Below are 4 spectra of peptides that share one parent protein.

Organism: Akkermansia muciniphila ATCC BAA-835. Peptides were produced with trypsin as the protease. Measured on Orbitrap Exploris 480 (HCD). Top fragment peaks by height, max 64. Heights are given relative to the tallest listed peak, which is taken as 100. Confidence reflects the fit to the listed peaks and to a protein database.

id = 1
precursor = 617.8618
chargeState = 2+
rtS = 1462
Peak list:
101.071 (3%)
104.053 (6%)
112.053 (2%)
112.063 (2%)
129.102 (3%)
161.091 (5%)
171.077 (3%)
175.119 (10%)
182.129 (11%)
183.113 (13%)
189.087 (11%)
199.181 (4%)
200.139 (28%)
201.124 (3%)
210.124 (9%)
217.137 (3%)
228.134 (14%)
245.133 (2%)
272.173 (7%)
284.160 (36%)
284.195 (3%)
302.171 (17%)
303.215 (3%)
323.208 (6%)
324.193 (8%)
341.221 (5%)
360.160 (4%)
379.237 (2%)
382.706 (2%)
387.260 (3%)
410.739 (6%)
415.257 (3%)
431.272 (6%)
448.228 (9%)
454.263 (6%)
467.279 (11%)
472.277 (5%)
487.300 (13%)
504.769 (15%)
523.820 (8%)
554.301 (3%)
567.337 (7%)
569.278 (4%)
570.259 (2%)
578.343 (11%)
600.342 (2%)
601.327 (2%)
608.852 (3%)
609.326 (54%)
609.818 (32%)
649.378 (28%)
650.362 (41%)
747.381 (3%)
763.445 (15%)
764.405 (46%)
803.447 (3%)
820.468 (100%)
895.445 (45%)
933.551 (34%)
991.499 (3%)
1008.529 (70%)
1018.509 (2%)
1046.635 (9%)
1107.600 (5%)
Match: TSLLGIYSKPR
Confidence in the match: 99%
Identified fragments:
  175.12 y1+
  272.17 y2+
  487.30 y4+
  650.36 y5+
  763.45 y6+
  820.47 y7+
  410.74 y7++
  933.55 y8+
  467.28 y8++
  1046.64 y9+
  523.82 y9++
  567.34 y10++
  189.09 b2+
  302.17 b3+
  415.26 b4+
  472.28 b5+
  803.45 y7-NH3+
  171.08 b2-H2O+
  284.16 b3-H2O+
  454.26 b5-H2O+
  161.09 a2+
  387.26 a4+
  608.85 p-H2O++
  183.11 internal SL-H2O
  201.12 internal SL
  284.20 internal LLG
Apparently also in the isolation window: QVLMDAFQKR (2+), giving b2+ 228.13, y2+ 303.22, b3+ 341.22, y3+ 431.27, y4+ 578.34, y5+ 649.38, y6+ 764.41, y7+ 895.45, y8+ 1008.53, y9+ 1107.60

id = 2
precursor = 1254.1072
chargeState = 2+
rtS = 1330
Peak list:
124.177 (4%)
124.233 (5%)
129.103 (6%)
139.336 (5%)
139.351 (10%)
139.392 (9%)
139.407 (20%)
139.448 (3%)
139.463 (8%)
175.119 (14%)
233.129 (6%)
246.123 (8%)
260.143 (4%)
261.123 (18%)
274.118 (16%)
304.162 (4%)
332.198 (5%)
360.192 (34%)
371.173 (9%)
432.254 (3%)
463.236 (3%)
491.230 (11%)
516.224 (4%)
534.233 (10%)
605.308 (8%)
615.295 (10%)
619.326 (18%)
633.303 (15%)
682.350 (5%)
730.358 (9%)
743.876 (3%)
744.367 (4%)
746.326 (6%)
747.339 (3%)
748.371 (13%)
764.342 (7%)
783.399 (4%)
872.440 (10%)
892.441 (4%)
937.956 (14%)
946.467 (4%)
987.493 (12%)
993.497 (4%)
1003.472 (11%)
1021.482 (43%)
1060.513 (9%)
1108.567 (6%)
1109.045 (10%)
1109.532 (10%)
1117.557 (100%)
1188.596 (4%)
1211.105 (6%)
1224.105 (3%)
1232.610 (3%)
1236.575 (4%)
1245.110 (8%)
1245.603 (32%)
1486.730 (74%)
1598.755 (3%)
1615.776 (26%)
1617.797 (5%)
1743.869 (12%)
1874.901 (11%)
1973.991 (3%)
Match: SWPYVMKEPSNKNYTSYKER
Confidence in the match: 99%
Identified fragments:
  175.12 y1+
  304.16 y2+
  432.25 y3+
  682.35 y5+
  783.40 y6+
  946.47 y7+
  1060.51 y8+
  1188.60 y9+
  1486.73 y12+
  743.88 y12++
  1615.78 y13+
  1743.87 y14+
  872.44 y14++
  1874.90 y15+
  937.96 y15++
  1973.99 y16+
  987.49 y16++
  1117.56 y18++
  274.12 b2+
  371.17 b3+
  534.23 b4+
  633.30 b5+
  764.34 b6+
  892.44 b7+
  1021.48 b8+
  1598.76 y13-NH3+
  1109.05 y18-NH3++
  516.22 b4-H2O+
  615.30 b5-H2O+
  746.33 b6-H2O+
  1003.47 b8-H2O+
  246.12 a2+
  605.31 a5+
  1245.11 p-H2O++
  1245.60 p-NH3++
  233.13 internal PY-CO
  260.14 internal MK
  261.12 internal PY
  360.19 internal PYV
  491.23 internal PYVM
  619.33 internal PYVMK
  748.37 internal PYVMKE

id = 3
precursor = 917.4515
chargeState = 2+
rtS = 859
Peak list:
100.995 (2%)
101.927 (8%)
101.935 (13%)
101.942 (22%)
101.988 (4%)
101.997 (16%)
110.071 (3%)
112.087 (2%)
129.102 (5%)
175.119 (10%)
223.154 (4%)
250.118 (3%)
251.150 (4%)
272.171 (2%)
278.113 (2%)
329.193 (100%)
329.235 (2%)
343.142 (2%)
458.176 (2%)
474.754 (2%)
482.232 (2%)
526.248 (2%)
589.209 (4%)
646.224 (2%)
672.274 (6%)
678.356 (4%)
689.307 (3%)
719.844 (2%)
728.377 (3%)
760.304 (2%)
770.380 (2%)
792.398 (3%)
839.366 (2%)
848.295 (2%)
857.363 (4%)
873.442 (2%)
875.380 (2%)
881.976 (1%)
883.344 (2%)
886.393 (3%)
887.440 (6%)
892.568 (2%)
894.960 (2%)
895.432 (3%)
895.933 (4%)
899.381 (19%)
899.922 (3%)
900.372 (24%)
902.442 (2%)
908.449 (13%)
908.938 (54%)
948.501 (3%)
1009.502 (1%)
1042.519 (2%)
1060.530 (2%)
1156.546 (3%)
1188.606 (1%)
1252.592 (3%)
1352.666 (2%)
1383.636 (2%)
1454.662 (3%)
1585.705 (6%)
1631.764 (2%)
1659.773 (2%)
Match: NYTSYKERNPVGSYR
Confidence in the match: 99%
Identified fragments:
  175.12 y1+
  482.23 y4+
  678.36 y6+
  792.40 y7+
  948.50 y8+
  474.75 y8++
  728.38 y12++
  278.11 b2+
  886.39 b7+
  1156.55 b9+
  1352.67 b11+
  1659.77 b14+
  1188.61 y10-NH3+
  770.38 y13-NH3++
  250.12 a2+
  908.45 p-H2O++
  908.94 p-NH3++
  112.09 Imm-R-NH3
Apparently also in the isolation window: HIMAMGGEAYSQEGAKR (2+), giving b2+ 251.15, y9+ 1009.50, y12+ 1252.59, y13+ 1383.64, y14+ 1454.66, y15+ 1585.71

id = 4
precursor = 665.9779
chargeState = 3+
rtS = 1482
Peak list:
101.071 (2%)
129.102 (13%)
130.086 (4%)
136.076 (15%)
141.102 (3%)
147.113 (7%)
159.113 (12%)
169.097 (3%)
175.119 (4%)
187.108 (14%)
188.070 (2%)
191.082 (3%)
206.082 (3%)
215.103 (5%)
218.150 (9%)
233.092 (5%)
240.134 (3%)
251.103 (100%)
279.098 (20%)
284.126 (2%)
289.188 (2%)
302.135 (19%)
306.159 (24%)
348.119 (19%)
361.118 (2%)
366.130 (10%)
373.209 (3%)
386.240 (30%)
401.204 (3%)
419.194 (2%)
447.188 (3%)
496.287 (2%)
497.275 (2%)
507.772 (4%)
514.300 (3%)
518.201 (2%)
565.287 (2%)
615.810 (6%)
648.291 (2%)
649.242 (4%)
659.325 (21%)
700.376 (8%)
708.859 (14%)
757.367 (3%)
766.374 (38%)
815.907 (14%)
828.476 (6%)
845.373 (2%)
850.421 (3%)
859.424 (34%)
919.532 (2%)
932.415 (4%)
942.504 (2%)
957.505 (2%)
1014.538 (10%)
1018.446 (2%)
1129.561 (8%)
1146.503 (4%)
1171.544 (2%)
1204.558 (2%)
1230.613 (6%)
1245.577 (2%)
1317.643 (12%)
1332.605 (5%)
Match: DYSVDVSTDGEKWQPAAK
Confidence in the match: 90%
Identified fragments:
  147.11 y1+
  218.15 y2+
  289.19 y3+
  386.24 y4+
  514.30 y5+
  700.38 y6+
  828.48 y7+
  1014.54 y9+
  507.77 y9++
  1129.56 y10+
  565.29 y10++
  1230.61 y11+
  615.81 y11++
  1317.64 y12+
  659.33 y12++
  708.86 y13++
  766.37 y14++
  815.91 y15++
  859.42 y16++
  279.10 b2+
  366.13 b3+
  129.10 y1-H2O+
  130.09 y1-NH3+
  497.28 y5-NH3+
  757.37 y14-H2O++
  850.42 y16-H2O++
  348.12 b3-H2O+
  447.19 b4-H2O+
  845.37 b15-H2O++
  251.10 a2+
  141.10 internal PA-CO
  159.11 internal SV-CO
  169.10 internal PA
  187.11 internal SV
  215.10 internal VD
  240.13 internal PAA
  284.13 internal SVD-H2O
  302.14 internal SVD
  401.20 internal SVDV
  101.07 Imm-Q
  136.08 Imm-Y

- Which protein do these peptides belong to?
  beta-galactosidase (Amuc_0824, B2UQC2).

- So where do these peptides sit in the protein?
  SWPYVMKEPSNKNYTSYKER (138-157), NYTSYKERNPVGSYR (150-164), TSLLGIYSKPR (355-365), DYSVDVSTDGEKWQPAAK (1198-1215).

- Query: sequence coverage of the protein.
  Coverage 4% (56/1264 residues).